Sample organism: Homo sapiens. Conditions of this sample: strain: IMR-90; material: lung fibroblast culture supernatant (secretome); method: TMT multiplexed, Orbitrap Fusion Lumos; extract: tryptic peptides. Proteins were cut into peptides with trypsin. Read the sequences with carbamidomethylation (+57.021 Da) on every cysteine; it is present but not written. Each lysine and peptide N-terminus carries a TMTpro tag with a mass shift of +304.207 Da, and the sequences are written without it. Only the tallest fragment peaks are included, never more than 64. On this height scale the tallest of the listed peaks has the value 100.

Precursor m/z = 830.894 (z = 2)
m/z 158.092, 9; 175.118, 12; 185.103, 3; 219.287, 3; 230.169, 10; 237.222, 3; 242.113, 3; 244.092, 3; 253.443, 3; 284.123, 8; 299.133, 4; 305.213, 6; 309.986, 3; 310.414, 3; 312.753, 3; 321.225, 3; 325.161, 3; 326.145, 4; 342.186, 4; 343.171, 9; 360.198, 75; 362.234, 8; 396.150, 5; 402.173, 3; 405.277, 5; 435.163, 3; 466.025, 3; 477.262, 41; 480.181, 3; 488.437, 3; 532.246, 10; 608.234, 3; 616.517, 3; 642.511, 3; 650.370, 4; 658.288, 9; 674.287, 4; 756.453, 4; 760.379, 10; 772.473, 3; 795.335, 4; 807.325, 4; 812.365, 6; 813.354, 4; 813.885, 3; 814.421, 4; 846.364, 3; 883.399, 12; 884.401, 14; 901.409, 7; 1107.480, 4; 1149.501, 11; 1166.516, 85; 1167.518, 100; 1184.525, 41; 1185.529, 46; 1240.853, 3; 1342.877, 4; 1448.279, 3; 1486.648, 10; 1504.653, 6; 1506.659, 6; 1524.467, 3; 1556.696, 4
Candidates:
1. GDPGEAGP[Oxidation]QGDQGR (prob. 35%)
Ion assignments:
- y12-H2O isotope, 1167.518
- y12-H2O, 1166.516
- y3, 360.198
- y12 isotope, 1185.529
- b2, 477.262
- y12, 1184.525
- y1, 175.118
- y9-H2O, 883.399
- y5, 532.246
- b5, 760.379
- y1-NH3, 158.092
- y3-NH3, 343.171
- PGE internal, 284.123
- b1, 362.234
- y9, 901.409
- tag ion, 305.213
- y8-H2O, 812.365
- y8-NH3, 813.354
- y3-H2O, 342.186
- GP[Oxidation]Q internal, 299.133
- DQ internal, 244.092
- P[Oxidation]Q internal, 242.113